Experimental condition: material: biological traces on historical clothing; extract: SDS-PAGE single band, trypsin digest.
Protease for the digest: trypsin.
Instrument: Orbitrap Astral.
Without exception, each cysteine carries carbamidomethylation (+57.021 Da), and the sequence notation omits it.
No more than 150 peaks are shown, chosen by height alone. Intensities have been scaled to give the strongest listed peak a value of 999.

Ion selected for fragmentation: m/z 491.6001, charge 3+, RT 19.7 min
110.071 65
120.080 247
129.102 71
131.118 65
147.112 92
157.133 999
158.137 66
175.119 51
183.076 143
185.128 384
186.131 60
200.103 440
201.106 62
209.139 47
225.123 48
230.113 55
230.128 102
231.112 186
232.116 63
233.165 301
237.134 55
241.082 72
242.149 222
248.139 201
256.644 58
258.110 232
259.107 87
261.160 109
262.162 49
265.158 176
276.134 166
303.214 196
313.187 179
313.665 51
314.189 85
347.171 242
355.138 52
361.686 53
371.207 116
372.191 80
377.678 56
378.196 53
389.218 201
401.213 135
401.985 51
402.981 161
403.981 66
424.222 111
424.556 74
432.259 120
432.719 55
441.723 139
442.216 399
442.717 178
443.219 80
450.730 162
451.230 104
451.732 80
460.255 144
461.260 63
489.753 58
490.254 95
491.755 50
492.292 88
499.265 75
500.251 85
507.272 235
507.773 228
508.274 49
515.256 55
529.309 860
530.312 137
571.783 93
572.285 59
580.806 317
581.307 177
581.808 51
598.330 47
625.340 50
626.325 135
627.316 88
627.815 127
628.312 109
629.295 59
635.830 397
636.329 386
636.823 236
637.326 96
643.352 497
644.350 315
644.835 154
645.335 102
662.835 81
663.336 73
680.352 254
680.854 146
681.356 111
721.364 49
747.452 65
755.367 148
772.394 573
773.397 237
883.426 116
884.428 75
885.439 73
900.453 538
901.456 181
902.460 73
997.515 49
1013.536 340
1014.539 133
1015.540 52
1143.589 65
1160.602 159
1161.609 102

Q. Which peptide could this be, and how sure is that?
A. {"LAQFLQENPERK": "confident"}

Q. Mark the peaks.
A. 120.080: imm F, 129.102: y1-H2O, 147.112: y1, 157.133: a2, 158.137: a2 13C, 185.128: b2, 186.131: b2 13C, 200.103: internal AQ, 201.106: internal AQ 13C, 230.113: internal QE-CO, 233.165: internal FL-CO, 242.149: internal LQ, 248.139: internal QF-CO, 256.644: y4-NH3^2, 258.110: internal QE, 261.160: internal FL, 265.158: y4^2, 276.134: internal QF, 303.214: y2, 313.187: b3, 313.665: y5-NH3^2, 314.189: b3 13C, 347.171: internal AQF, 389.218: internal QFL, 432.259: y3, 441.723: y7-H2O^2, 442.216: y7-NH3^2, 442.717: y7-NH3^2 13C, 443.219: y7-NH3^2 13C2, 450.730: y7^2, 451.230: y7^2 13C, 451.732: y7^2 13C2, 460.255: b4, 461.260: b4 13C, 507.272: y8^2, 507.773: y8^2 13C, 508.274: y8^2 13C2, 529.309: y4, 530.312: y4 13C, 580.806: y9^2, 581.307: y9^2 13C, 581.808: y9^2 13C2, 625.340: y5-H2O, 626.325: y5-NH3, 635.830: y10-H2O^2, 636.329: y10-H2O^2 13C, 643.352: y5, 644.350: y5 13C, 644.835: y10^2, 645.335: y10^2 13C, 680.352: y11^2, 680.854: y11^2 13C, 681.356: y11^2 13C2, 755.367: y6-NH3, 772.394: y6, 773.397: y6 13C, 883.426: y7-NH3, 884.428: y7-NH3 13C, 885.439: y7-NH3 13C2, 900.453: y7, 901.456: y7 13C, 902.460: y7 13C2, 1013.536: y8, 1014.539: y8 13C, 1015.540: y8 13C2, 1160.602: y9, 1161.609: y9 13C

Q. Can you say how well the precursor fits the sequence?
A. Error in ppm: +0.1 (calculated m/z 491.6001).

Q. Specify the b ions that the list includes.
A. b2, b3 and b4.

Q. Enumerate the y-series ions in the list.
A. y1, y2, y3, y4, y5, y6, y7, y8, y9, y10 and y11.

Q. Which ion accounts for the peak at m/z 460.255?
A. At m/z 460.255: b4, corresponding to the first 4 residues (LAQF), charge 1+.